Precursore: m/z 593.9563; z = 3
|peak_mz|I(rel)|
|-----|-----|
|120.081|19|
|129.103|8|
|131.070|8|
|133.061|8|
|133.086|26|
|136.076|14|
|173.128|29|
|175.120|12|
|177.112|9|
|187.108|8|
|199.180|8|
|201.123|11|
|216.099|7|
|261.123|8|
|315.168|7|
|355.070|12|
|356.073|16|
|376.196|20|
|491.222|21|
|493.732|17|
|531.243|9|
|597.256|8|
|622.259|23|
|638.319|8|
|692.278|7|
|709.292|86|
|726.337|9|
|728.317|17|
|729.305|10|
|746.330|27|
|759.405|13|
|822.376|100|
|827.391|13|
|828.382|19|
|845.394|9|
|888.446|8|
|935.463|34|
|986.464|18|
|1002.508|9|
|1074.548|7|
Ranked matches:
#1 QSVTDTNVILSMDNSR, 0.99
Modifications: none; Error: +0.1 ppm; Bonds covered: 11 of 15; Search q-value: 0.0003; Taxon: Homo sapiens; Measured neutral mass: 1778.847 Da; Termini: one end was not made by the enzyme
Assignments: y7 822.376; y6 709.292; y8 935.463; internal VT-CO 173.128; b7 746.330; y5 622.259; y4 491.222; y3 376.196; b8-NH3 828.382; b7-H2O 728.317; b8-H2O 827.391; y1 175.120; internal VT 201.123; b7-NH3 729.305; b8 845.394; b5 531.243; internal SV 187.108; b2 216.099; b3 315.168; y6-NH3 692.278

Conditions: The biological source of the sample is Homo sapiens. Experimental condition: material: laser-microdissected kidney biopsy tissue (FFPE); clinical group: idiopathic nephrotic syndrome. The proteins were cleaved with trypsin. The measurements used Orbitrap Exploris 480 as the mass spectrometer and HCD for fragmentation.